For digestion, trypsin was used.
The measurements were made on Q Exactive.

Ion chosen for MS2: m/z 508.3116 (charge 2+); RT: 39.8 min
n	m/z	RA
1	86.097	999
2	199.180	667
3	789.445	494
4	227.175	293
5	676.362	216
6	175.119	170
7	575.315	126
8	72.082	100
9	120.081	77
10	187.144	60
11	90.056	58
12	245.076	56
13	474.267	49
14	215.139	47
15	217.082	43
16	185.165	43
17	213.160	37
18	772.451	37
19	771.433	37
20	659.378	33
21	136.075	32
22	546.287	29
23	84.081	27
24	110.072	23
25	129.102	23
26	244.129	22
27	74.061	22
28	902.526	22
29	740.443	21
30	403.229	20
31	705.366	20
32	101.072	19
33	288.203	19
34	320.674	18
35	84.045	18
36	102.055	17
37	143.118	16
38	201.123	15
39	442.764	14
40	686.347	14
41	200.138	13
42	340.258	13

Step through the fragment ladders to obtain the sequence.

Precursor: m/z 508.3116; charge: 2+; neutral mass: 1014.609 Da.

The y ions, taken from the C-terminus, build up from water plus a proton (19.018):
y1 175.119: +156.101 = R
y3 403.229: +228.110 = a gap that fits D + L/I, or E + V, or M + P (order open)
y4 474.267: +71.038 = A
y5 575.315: +101.048 = T
y6 676.362: +101.047 = T
y7 789.445: +113.083 = L/I
y8 902.526: +113.081 = L/I
End of the y ladder to MH+: 113.09 = L/I

b-ion ladder, read starting at the N-terminus, from a single proton (1.007):
b2 227.175: +226.168 = perhaps L/I + L/I
b3 340.258: +113.083 = L/I

Partial sequence: LLLTTA{228.110}R. L = Leu or Ile.

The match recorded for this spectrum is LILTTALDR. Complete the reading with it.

228.110: LD, 228.111 by calculation
The whole peptide comes to 1014.607 Da, against 1014.609 measured.

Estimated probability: 99%
Ion assignments: T immonium (74.061), L/I immonium (86.097), y1 (175.119), int(LT-CO) (187.144), a2 (199.180), int(LT) (215.139), b2 (227.175), b3 (340.258), y3 (403.229), y8-H2O 2+ (442.764), y4 (474.267), y5 (575.315), y6 (676.362), y7-H2O (771.433), y7 (789.445), y8 (902.526)